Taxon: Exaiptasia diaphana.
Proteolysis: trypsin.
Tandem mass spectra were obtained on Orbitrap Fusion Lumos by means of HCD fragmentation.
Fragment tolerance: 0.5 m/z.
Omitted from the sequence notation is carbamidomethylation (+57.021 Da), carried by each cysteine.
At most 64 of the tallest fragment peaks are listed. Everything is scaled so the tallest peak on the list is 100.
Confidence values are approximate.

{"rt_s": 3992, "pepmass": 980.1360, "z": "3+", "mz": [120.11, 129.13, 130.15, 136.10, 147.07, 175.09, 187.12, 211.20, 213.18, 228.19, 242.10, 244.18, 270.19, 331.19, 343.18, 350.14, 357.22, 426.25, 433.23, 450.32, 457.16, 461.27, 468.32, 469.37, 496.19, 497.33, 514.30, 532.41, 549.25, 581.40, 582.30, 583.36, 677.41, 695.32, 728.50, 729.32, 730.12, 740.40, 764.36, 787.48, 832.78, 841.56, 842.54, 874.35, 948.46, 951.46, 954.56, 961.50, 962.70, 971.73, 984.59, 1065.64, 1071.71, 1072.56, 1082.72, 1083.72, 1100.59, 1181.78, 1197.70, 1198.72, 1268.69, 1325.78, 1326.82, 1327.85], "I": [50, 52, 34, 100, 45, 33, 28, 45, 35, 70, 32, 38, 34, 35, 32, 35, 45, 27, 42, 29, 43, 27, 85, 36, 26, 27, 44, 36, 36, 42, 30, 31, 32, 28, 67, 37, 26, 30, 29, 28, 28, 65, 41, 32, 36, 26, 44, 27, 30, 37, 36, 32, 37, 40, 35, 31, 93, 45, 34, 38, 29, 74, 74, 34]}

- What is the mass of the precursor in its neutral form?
  In daltons, 2937.386, from (m/z − 1.00728) × 3.

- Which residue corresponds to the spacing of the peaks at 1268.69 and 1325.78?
  A difference of 57.09 is observed; it matches glycine (G), residue mass 57.02.

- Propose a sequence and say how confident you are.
  VQEGYYGPDEDSCLGADQILFLHALK (high)

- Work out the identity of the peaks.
  Imm-Y 136.10; y4 468.32; y12 1325.78; y12 13C 1326.82; b2 228.19; y6 728.50; y7 841.56; y1-H2O 129.13; Imm-F 120.11; y1 147.07; y21++ 1181.78; b3 357.22; y8 954.56; y5 581.40; y7 13C 842.54; y19++ 1071.71; y6 13C 729.32; y4 13C 469.37; y3 331.19; y9 1082.72; y10 1197.70; b6 740.40; y4-H2O 450.32; y11 1268.69